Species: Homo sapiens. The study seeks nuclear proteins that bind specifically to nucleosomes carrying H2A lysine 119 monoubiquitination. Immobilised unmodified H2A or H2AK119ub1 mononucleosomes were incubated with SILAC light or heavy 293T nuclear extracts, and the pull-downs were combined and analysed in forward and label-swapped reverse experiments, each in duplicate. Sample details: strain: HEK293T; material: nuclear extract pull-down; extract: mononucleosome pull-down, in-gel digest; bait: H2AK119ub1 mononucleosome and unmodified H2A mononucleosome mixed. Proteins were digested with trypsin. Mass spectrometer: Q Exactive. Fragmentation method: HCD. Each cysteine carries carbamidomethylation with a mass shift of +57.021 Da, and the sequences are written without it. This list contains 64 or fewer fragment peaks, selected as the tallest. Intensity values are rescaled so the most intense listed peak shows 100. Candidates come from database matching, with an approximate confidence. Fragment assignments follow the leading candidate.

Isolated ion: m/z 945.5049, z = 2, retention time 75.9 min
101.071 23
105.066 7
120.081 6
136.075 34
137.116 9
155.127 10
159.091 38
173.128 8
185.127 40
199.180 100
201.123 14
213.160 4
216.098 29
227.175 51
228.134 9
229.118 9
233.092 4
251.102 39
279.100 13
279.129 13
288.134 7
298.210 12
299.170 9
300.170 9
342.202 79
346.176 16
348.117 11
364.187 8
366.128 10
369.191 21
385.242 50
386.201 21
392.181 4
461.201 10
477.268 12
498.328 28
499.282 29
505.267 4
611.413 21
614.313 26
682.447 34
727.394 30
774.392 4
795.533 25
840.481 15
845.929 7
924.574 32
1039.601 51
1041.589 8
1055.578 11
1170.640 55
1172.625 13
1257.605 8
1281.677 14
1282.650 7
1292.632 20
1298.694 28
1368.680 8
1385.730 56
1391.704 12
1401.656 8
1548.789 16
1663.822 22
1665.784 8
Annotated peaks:
* 199.18 = a2
* 342.20 = b3
* 1385.73 = y12
* 1170.64 = y10
* 227.18 = b2
* 1039.60 = y9
* 385.24 = y3
* 185.13 = y1
* 251.10 = int. YS
* 136.08 = Imm-Y
* 682.45 = y6
* 924.57 = y8
* 216.10 = int. SQ
* 498.33 = y4
* 1298.69 = y11
* 795.53 = y7
* 101.07 = Imm-Q
* 1663.82 = y14
* 611.41 = y5
* 1548.79 = y13
* 1281.68 = y11-NH3
* 201.12 = int. LS
* 477.27 = a4
* 298.21 = y2
* 348.12 = int. DYS-H2O
* 366.13 = int. DYS
* 229.12 = int. ID
* 173.13 = int. LS-CO
* 392.18 = int. IDY
* 505.27 = b4
* 233.09 = int. YS-H2O
What it could be:
* IIDYSQMDELALLSLR[Label:13C(6)15N(4)] 90%
Modifications: a heavy SILAC label on R16
Formula: C77[13C]6H138N16[15N]4O27S
Mass error: +5.8 ppm
Matched intensity: 68%
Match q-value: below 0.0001
Protein: Protein RRP5 homolog (PDCD11, Q14690)
Position in protein: 421-436